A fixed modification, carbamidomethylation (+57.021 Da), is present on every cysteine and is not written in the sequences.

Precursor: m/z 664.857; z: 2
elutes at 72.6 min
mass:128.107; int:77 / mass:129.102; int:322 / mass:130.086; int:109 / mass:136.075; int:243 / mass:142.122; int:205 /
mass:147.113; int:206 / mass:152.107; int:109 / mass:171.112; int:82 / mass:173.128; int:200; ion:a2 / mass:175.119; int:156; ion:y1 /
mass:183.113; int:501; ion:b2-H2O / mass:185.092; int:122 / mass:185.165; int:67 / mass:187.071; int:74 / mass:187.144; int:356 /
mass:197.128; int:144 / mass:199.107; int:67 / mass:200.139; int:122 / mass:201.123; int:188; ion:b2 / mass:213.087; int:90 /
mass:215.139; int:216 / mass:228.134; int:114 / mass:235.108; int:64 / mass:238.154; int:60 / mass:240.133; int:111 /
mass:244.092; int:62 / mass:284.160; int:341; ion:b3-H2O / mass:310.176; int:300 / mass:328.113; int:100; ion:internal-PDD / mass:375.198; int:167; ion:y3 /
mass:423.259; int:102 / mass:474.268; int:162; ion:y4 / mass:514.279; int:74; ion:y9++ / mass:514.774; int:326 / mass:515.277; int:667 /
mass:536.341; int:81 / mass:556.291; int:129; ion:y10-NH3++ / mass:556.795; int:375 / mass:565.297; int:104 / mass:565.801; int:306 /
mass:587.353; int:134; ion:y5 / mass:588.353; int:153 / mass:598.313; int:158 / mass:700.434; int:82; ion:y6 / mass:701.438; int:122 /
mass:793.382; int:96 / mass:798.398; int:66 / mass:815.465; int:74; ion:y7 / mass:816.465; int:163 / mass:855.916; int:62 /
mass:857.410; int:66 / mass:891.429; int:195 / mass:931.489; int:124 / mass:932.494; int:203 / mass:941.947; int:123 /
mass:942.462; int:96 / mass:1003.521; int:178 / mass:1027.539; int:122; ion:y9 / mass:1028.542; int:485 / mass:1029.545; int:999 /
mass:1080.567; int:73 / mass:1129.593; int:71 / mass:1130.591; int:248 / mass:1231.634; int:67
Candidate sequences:
1. VTTPDDLLVAER, 99%
Formula: C57H97N15O21
Calculated mass: 1327.6983 Da
Explained intensity: 21%
Bonds covered: 8 of 11
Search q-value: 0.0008

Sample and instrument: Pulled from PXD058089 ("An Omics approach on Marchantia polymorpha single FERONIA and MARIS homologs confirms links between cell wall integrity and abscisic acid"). Sample: Marchantia polymorpha. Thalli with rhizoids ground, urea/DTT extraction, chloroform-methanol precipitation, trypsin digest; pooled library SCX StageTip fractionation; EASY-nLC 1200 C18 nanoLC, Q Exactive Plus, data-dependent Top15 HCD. The sample: run type: fraction series; material: thallus with rhizoids; pooled conditions: Tak-1, Tak-2, Mpfer-1, Mpmri-1; extract: strong cation exchange fractionation; fraction: SCX fraction 5. Protein digestion was performed with trypsin. Peptides were fragmented with HCD and the spectra were recorded on Q Exactive Plus.